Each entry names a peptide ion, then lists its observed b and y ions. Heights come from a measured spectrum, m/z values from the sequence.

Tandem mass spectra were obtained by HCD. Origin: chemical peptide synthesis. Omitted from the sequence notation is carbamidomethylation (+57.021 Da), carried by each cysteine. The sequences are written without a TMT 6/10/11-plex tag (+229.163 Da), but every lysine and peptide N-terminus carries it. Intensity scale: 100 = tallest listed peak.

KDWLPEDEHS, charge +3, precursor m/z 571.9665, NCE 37
243.109 / 25 <y2>
294.218 / 3 <b1²⁺>
351.731 / 100 <b2²⁺>
372.151 / 5 <y3>
444.771 / 42 <b3²⁺>
487.178 / 2 <y4>
501.313 / 59 <b4²⁺>
549.839 / 5 <b5²⁺>
587.428 / 2 <b1>
614.361 / 14 <b6²⁺>
671.874 / 82 <b7²⁺>
702.455 / 9 <b2>
713.274 / 6 <y6>
736.395 / 21 <b8²⁺>
888.534 / 7 <b3>
1001.618 / 8 <b4>

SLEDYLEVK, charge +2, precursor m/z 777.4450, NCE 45
317.202 / 51 <b1>
376.276 / 76 <y1>
430.286 / 20 <b2>
475.344 / 21 <y2>
559.329 / 20 <b3>
604.387 / 13 <y3>
674.356 / 100 <b4>
717.471 / 5 <y4>
837.419 / 29 <b5>
880.534 / 6 <y5>
950.503 / 10 <b6>
1079.546 / 11 <b7>

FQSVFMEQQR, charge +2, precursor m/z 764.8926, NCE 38
175.119 / 100 <y1>
303.178 / 16 <y2>
377.239 / 56 <b1>
431.236 / 43 <y3>
505.297 / 50 <b2>
560.279 / 10 <y4>
592.329 / 60 <b3>
691.398 / 76 <b4>
838.466 / 75 <b5>
937.456 / 17 <y7>
969.507 / 35 <b6>
1024.488 / 34 <y8>
1098.549 / 27 <b7>
1152.547 / 23 <y9>
1354.666 / 8 <b9>

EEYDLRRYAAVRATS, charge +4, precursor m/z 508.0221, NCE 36
106.050 / 2 <y1>
359.213 / 5 <b1>
397.882 / 1 <b7³⁺>
421.914 / 100 <y11³⁺>
434.236 / 1 <y4>
460.257 / 2 <y12³⁺>
488.255 / 7 <b2>
497.775 / 1 <y9²⁺>
514.611 / 3 <y13³⁺>
533.304 / 2 <y5>
604.341 / 2 <y6>
651.319 / 1 <b3>
766.346 / 15 <b4>

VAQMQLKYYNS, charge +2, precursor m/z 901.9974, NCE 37
220.093 / 4 <y2>
329.239 / 100 <b1>
400.276 / 62 <b2>
528.334 / 62 <b3>
629.391 / 89 <b7²⁺>
659.375 / 35 <b4>
710.923 / 48 <b8²⁺>
787.433 / 56 <b5>
792.455 / 33 <b9²⁺>
849.476 / 34 <b10²⁺>
900.517 / 37 <b6>
903.477 / 30 <y5>
1016.561 / 15 <y6>
1144.620 / 14 <y7>
1275.661 / 9 <y8>
1403.719 / 8 <y9>
1474.756 / 7 <y10>

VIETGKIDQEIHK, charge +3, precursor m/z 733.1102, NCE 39
257.171 / 7 <y2²⁺>
329.239 / 75 <b1>
376.276 / 100 <y1>
442.323 / 21 <b2>
513.335 / 68 <y2>
543.850 / 29 <b6²⁺>
571.365 / 21 <b3>
600.392 / 7 <b7²⁺>
626.419 / 25 <y3>
657.905 / 82 <b8²⁺>
672.413 / 7 <b4>
721.935 / 11 <b9²⁺>
729.434 / 7 <b5>
755.461 / 14 <y4>
786.456 / 36 <b10²⁺>
813.983 / 7 <y10²⁺>
842.998 / 11 <b11²⁺>
878.504 / 11 <y11²⁺>
883.520 / 21 <y5>
911.527 / 7 <b12²⁺>
935.046 / 14 <y12²⁺>
998.547 / 14 <y6>

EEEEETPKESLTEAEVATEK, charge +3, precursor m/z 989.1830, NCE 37
359.213 / 52 <b1>
376.276 / 100 <y1>
488.255 / 42 <b2>
505.318 / 46 <y2>
606.366 / 69 <y3>
617.298 / 41 <b3>
677.403 / 87 <y4>
715.874 / 32 <b8²⁺>
746.341 / 37 <b4>
776.472 / 47 <y5>
780.396 / 65 <b9²⁺>
823.912 / 55 <b10²⁺>
875.383 / 65 <b5>
880.454 / 34 <b11²⁺>
905.514 / 34 <y6>
930.978 / 22 <b12²⁺>
976.431 / 35 <b6>
1031.017 / 38 <b14²⁺>
1046.083 / 17 <y15²⁺>
1095.539 / 67 <b15²⁺>
1105.594 / 21 <y8>
1110.604 / 7 <y16²⁺>
1145.073 / 22 <b16²⁺>
1175.125 / 8 <y17²⁺>
1180.591 / 11 <b17²⁺>
1206.641 / 27 <y9>
1319.726 / 9 <y10>

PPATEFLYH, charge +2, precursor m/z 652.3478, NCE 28
156.077 / 89 <y1>
319.140 / 33 <y2>
432.224 / 4 <y3>
495.313 / 2 <b3>
579.293 / 5 <y4>
596.361 / 8 <b4>
725.403 / 28 <b5>
872.472 / 50 <b6>
977.473 / 3 <y8>
985.556 / 89 <b7>
1148.619 / 100 <b8>

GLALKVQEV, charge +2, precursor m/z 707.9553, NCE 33
118.086 / 1 <y1>
287.192 / 11 <b1>
375.187 / 3 <y3>
400.276 / 20 <b2>
471.331 / 50 <b5²⁺>
474.256 / 1 <y4>
520.865 / 47 <b6²⁺>
584.397 / 18 <b4>
584.895 / 70 <b7²⁺>
649.416 / 100 <b8²⁺>
831.514 / 10 <y5>
941.655 / 4 <b5>
944.598 / 8 <y6>
1015.635 / 11 <y7>
1040.723 / 3 <b6>
1128.719 / 3 <y8>